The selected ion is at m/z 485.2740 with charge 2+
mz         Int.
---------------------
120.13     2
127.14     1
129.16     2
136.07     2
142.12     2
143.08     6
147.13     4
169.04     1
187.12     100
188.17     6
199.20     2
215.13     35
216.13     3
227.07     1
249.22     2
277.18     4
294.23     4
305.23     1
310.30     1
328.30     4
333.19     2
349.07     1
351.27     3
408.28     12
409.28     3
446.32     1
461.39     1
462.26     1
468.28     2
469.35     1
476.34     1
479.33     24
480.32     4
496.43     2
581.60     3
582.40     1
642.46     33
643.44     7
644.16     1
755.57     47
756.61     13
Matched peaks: [(129.16, "y1-H2O"), (136.07, "imm(Y)"), (147.13, "y1"), (187.12, "a2"), (215.13, "b2"), (277.18, "y2-NH3"), (294.23, "y2"), (328.30, "b3"), (333.19, "y3-H2O"), (351.27, "y3"), (408.28, "y4"), (409.28, "y4 M+1"), (479.33, "y5"), (480.32, "y5 M+1"), (642.46, "y6"), (643.44, "y6 M+1"), (755.57, "y7"), (756.61, "y7 M+1")]
Peptide candidates: {"TLIYAGGFK": 0.99}
Mods: none | Monoisotopic mass: 968.5331 Da | Share of listed intensity explained: 87% | Bond coverage: 7 of 8 | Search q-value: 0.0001 | Source protein: Large ribosomal subunit protein bL25 (rplY, A9W5L4) | Residues: 52-60 | Measured neutral mass: 968.533 Da | Residues whose order the peaks leave open: T1-L2

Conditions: Organism: Methylorubrum extorquens PA1. Sample conditions: strain: PA1; material: bacterial cells. The proteins were cleaved with trypsin. Acquisition details: instrument Orbitrap Fusion, fragmentation HCD. Expect fragment mass errors of up to 0.5 m/z.